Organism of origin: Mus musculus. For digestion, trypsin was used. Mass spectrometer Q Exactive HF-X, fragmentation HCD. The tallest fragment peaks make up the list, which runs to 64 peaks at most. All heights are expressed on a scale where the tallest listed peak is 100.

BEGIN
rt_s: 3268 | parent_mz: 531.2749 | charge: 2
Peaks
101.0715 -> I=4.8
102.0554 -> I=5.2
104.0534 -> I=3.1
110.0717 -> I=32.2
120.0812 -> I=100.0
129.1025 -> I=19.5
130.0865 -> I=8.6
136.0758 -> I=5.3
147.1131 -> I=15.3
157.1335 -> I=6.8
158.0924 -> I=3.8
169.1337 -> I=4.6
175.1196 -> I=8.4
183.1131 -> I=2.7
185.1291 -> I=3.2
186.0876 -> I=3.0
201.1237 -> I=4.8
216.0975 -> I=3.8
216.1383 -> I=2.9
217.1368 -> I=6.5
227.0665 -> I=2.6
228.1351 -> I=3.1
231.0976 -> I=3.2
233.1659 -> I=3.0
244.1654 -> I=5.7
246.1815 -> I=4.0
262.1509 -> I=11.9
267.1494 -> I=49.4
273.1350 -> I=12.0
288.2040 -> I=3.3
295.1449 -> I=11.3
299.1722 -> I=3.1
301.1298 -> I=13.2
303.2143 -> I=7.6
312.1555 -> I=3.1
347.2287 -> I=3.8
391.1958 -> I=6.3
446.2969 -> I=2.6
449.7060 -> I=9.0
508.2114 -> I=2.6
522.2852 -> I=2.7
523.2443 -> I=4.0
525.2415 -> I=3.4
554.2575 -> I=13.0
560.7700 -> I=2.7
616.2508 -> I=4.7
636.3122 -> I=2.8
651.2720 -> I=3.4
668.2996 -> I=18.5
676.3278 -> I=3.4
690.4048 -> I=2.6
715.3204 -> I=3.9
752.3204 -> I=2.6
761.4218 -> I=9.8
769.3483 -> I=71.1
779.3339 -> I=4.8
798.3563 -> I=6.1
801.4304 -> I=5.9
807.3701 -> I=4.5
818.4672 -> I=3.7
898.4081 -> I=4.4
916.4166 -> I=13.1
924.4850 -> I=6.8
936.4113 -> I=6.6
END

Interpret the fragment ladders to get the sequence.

Charge 2+ and m/z 531.2749 put the neutral mass of the precursor at 1060.535 Da.

From the C-terminus, the y series, with water plus one proton (19.018) as its origin:
y1 147.1131: +128.0953 = K
y2 246.1815: +99.0684 = V
y3 347.2287: +101.0472 = T
y4 446.2969: +99.0682 = V
y6 761.4218: +315.1249 = possibly E + W (order not shown)
y7 924.4850: +163.0632 = Y
From the final y ion to the whole peptide (MH+): 137.06 = H

We read the b series from the N-terminus, starting from a proton (1.007):
b2 301.1298: +300.1225 = possibly H + Y, or N + W (order not shown)
b4 616.2508: +315.1210 = possibly E + W (order not shown)
b5 715.3204: +99.0696 = V
From the last b ion to the whole peptide (MH+, less water): 328.21 = a gap (residues unknown)

Partial sequence: HY(315.1210 Da)VTVK.

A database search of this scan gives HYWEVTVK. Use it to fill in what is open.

315.1210 = WE (calculated 315.122)
Whole peptide: calculated 1060.534 Da, measured 1060.535.

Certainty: very high, 99%
Identified fragments: [(102.0554, "immonium E"), (110.0717, "immonium H"), (129.1025, "y1-H2O+"), (130.0865, "y1-NH3+"), (136.0758, "immonium Y"), (147.1131, "y1+"), (246.1815, "y2+"), (273.1350, "a2+"), (301.1298, "b2+"), (347.2287, "y3+"), (446.2969, "y4+"), (616.2508, "b4+"), (715.3204, "b5+"), (761.4218, "y6+"), (798.3563, "b6-H2O+"), (924.4850, "y7+")]
Looks chimeric with: FFTNYESR/2 at m/z 532.25, with y1+ 175.1196, y2+ 262.1509, b2+ 295.1449, y3+ 391.1958, y4+ 554.2575, y5+ 668.2996, y6+ 769.3483, y7+ 916.4166